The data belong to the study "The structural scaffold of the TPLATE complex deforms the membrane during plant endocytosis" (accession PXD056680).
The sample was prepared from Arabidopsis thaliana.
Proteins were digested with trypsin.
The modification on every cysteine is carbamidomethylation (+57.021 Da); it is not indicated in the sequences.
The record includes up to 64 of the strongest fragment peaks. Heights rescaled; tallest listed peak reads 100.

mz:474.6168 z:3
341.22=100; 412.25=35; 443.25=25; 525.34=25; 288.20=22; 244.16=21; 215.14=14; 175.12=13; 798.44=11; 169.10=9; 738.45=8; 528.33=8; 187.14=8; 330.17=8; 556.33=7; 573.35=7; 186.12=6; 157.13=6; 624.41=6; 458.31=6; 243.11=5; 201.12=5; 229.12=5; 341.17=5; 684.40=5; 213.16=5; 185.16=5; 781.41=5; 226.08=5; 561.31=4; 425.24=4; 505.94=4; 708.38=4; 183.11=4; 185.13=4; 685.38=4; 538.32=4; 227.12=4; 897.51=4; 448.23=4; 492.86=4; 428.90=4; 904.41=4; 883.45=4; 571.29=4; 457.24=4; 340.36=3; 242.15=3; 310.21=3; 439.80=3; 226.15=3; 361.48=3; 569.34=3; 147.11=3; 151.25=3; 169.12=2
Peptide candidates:
* LTLDIQNVIAPPK: 0.99
Theoretical neutral mass: 1420.8290 Da; Precursor mass error: -0.3 ppm; Matched intensity: 73%; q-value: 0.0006; Precursor neutral mass: 1420.829 Da; Order not fixed by the main ion series: L1-T2, L3-D4
Assignments: y1 +K at 147.11; y2 +P at 244.16; y3 +P at 341.22; y4 +A at 412.25; y5 +I at 525.34; y6 +V at 624.41; y7 +N at 738.45; b2 +LT at 215.14; b4 +LD at 443.25; b5 +I at 556.33; b6 +Q at 684.40; b7 +N at 798.44; b8 +V at 897.51; y2-H2O at 226.15; b3-H2O at 310.21; b4-H2O at 425.24; b5-H2O at 538.32; b7-NH3 at 781.41; a2 at 187.14; a5 at 528.33; int IA-CO at 157.13; int AP at 169.10; int IA at 185.13; int VI-CO at 185.16; int LD-CO at 201.12; int VI at 213.16; int LD at 229.12; int IQ at 242.15; int QN at 243.11; int TLD at 330.17